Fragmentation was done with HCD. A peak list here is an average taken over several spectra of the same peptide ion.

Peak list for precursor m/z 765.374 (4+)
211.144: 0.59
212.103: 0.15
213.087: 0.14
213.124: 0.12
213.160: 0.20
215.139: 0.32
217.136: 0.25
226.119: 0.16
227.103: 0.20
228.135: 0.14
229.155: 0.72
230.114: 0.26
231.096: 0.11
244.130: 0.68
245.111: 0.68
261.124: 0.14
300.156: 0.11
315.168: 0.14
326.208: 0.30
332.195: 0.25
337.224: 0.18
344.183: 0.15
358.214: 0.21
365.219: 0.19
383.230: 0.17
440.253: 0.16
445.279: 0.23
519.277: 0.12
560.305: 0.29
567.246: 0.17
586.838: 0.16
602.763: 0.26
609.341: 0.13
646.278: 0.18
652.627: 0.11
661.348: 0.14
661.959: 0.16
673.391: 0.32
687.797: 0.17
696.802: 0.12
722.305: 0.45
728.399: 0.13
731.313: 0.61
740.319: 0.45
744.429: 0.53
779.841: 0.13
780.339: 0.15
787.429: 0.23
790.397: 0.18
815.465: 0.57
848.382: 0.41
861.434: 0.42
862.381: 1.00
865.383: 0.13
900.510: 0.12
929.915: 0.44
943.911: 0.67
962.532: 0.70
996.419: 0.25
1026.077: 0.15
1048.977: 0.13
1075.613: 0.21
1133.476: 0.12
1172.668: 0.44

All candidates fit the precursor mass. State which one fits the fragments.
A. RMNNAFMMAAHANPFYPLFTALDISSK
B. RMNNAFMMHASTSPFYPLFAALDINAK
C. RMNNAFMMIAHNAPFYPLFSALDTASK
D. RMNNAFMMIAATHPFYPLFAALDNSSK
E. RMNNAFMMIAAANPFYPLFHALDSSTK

Answer: B
b and y ions matched in the spectrum: 2 for A, 22 for B, 3 for C, 2 for D and 2 for E.

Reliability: 0.99
Ion assignments:
- 211.144: PL internal
- 228.135: IN internal
- 261.124: YP internal
- 300.156: ALD internal
- 315.168: y3-NH3
- 332.195: y3
- 358.214: PLF internal
- 445.279: y4
- 560.305: y5
- 567.246: b9++
- 586.838: y11++
- 602.763: b10++
- 646.278: b11++
- 661.959: b17+++
- 673.391: y6
- 687.797: b12-H2O++
- 696.802: b12++
- 731.313: b13-H2O++
- 740.319: b13++
- 744.429: y7
- 779.841: b14-H2O++
- 780.339: b14-NH3++
- 815.465: y8
- 862.381: b15++
- 865.383: b7
- 943.911: b16++
- 962.532: y9
- 996.419: b8
- 1048.977: b18++
- 1075.613: y10
- 1133.476: b9
- 1172.668: y11